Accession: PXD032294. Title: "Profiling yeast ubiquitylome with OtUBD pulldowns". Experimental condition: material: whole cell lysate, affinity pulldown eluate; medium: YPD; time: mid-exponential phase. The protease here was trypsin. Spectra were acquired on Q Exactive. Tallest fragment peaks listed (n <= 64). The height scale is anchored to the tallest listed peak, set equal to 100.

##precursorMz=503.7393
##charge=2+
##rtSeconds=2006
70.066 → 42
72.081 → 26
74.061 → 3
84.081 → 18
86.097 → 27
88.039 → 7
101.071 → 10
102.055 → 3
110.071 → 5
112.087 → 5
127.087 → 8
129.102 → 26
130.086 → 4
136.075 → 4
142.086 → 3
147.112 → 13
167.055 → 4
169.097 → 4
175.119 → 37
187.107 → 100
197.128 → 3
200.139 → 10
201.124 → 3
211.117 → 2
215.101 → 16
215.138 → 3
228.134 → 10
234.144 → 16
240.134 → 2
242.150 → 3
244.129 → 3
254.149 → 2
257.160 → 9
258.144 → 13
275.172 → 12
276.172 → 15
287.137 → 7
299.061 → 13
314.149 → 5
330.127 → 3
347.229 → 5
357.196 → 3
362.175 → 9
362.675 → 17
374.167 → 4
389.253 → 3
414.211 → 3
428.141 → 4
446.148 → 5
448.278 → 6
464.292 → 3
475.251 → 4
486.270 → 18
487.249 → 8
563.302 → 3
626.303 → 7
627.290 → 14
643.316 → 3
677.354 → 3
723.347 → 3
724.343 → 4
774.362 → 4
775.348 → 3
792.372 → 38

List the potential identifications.
DVDNDTLSK (very high)

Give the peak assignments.
* 72.081 = immonium V
* 74.061 = immonium T
* 84.081 = immonium K-NH3
* 86.097 = immonium L/I
* 88.039 = a1
* 129.102 = y1-H2O
* 130.086 = y1-NH3
* 147.112 = y1
* 187.107 = a2
* 197.128 = internal-TL-H2O
* 201.124 = internal-LS
* 215.101 = b2
* 215.138 = internal-TL
* 234.144 = y2
* 330.127 = b3
* 347.229 = y3
* 446.148 = internal-DNDT
* 448.278 = y4
* 563.302 = y5
* 677.354 = y6
* 774.362 = y7-H2O
* 775.348 = y7-NH3
* 792.372 = y7

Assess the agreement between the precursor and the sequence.
Theoretical m/z 503.7380; mass error +2.6 ppm.